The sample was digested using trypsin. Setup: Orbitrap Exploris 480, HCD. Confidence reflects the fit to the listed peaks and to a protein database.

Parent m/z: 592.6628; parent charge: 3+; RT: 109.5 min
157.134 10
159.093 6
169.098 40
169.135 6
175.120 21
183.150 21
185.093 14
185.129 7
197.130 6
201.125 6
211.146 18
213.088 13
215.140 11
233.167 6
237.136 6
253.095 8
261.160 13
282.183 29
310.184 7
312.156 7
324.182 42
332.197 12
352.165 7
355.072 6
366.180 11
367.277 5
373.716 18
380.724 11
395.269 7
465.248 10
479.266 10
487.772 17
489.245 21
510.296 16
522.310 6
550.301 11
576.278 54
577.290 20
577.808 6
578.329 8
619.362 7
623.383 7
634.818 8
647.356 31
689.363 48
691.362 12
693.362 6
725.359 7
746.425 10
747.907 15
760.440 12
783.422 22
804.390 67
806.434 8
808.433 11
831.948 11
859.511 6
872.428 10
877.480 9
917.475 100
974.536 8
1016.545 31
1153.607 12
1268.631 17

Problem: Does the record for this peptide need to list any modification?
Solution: No modifications to list.

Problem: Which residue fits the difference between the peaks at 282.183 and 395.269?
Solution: The observed gap, 113.086, agrees with the residue mass of leucine or isoleucine (L/I), 113.084.

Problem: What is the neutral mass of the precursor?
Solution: The m/z less the proton mass (1.00728), all multiplied by 3, is 1774.967 Da.

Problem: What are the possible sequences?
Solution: LPAIIDHVLDISGQER (firm, 99%)

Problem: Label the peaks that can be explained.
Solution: 917.475 -> y8; 804.390 -> y7; 576.278 -> y5; 689.363 -> y6; 169.098 -> int PA; 1016.545 -> y9; 647.356 -> int PAIIDH; 282.183 -> b3; 783.422 -> y14(2+); 183.150 -> a2; 489.245 -> y4; 175.120 -> y1; 211.146 -> b2; 1268.631 -> y11; 510.296 -> int PAIID; 747.907 -> y13(2+); 1153.607 -> y10; 691.362 -> y12(2+); 760.440 -> b7; 366.180 -> int IDH; 380.724 -> b7(2+); 831.948 -> y15(2+); 479.266 -> int IIDH; 465.248 -> int IDHV; 157.134 -> int AI-CO; 253.095 -> int DH; 634.818 -> y11(2+); 352.165 -> int DHV; 185.129 -> int AI; 623.383 -> b6; 395.269 -> b4; 859.511 -> b8; 237.136 -> int HV; 201.125 -> int IS

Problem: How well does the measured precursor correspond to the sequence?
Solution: Calculated m/z 592.6599 implies an error of +5.0 ppm.